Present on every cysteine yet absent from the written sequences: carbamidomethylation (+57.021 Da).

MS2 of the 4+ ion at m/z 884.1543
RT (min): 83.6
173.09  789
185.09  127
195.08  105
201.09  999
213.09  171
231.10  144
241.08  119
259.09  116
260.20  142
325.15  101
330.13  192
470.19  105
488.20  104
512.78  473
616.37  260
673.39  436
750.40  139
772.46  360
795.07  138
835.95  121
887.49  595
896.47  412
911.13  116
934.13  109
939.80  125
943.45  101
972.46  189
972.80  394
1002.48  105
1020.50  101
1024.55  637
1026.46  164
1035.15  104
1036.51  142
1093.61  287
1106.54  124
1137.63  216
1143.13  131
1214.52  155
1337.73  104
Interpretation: AEETGMSSEDDGLPRS(+79.97)PPEMSLLHDVGPGTTIK
Certainty: 85%
Could also be: AEETGMSS(+79.97)EDDGLPRSPPEMSLLHDVGPGTTIK (5%)
PTMs: phosphorylation on S16 | Elemental formula: C144H234N39O58PS2 | Precursor mass error: +4.0 ppm | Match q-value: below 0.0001 | Taxon: Mus musculus | Residues whose order the peaks leave open: A1-E2, S8-L13, P14-S16, P17-M20, S21-L22, P28-T31, I32-K33
Identified fragments (first sequence): 173.09 (a2); 201.09 (b2); 213.09 (internal ET-H2O); 231.10 (internal ET); 241.08 (internal EE-H2O); 259.09 (internal EE); 260.20 (y2); 330.13 (b3); 470.19 (b5-H2O); 488.20 (b5); 512.78 (y10 2+); 616.37 (y6); 673.39 (y7); 772.46 (y8); 887.49 (y9); 896.47 (y17 2+); 943.45 (y26 3+); 972.46 (y27 3+); 972.80 (y27 3+ isotope); 1024.55 (y10); 1035.15 (y29 3+); 1106.54 (y20 2+); 1137.63 (y11); 1337.73 (y13)

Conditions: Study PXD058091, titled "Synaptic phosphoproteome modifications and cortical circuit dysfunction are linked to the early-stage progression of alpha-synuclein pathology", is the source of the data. Derived from Mus musculus. Digest: trypsin. Instrument and fragmentation method: Orbitrap Fusion Lumos, HCD.